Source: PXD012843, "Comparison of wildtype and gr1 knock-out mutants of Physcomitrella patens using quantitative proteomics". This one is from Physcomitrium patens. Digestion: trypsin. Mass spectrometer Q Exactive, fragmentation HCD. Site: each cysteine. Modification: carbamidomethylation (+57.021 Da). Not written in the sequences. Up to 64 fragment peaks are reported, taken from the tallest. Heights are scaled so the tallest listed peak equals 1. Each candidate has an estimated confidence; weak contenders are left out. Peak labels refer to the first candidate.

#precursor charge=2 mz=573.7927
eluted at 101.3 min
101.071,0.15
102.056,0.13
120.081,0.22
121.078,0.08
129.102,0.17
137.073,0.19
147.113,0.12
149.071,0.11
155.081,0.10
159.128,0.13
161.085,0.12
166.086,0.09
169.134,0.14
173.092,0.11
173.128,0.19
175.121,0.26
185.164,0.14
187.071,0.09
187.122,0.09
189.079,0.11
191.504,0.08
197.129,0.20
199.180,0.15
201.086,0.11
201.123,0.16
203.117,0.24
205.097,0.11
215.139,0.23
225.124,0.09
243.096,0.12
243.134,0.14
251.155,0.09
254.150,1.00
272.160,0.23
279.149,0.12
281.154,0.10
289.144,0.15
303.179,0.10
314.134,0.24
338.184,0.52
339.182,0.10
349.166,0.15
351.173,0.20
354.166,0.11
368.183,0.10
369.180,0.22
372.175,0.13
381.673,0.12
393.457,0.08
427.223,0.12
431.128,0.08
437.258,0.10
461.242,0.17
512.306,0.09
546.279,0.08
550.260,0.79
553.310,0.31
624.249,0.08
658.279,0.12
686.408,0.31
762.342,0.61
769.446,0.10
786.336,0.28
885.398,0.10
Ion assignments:
175.121  y1 +R
338.184  y2 +Y
550.260  y4 +PD
762.342  y6 +PD
381.673  y6 2+
173.092  b2 +AT
272.160  b3 +V
155.081  b2-H2O
254.150  b3-H2O
Likeliest peptide: ATVIPDPDYR
Est. probability: 0.99
Lower-ranked matches: none
PTMs: none; Formula: C51H79N13O17; Share of listed intensity explained: 33%; Bond coverage: 6 of 9; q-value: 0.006; Protein match: DUF3119 family protein (LOC112284797, A9SGC1); Position in protein: 82-91; Order not fixed by the main ion series: A1-T2, P5-D6, P7-D8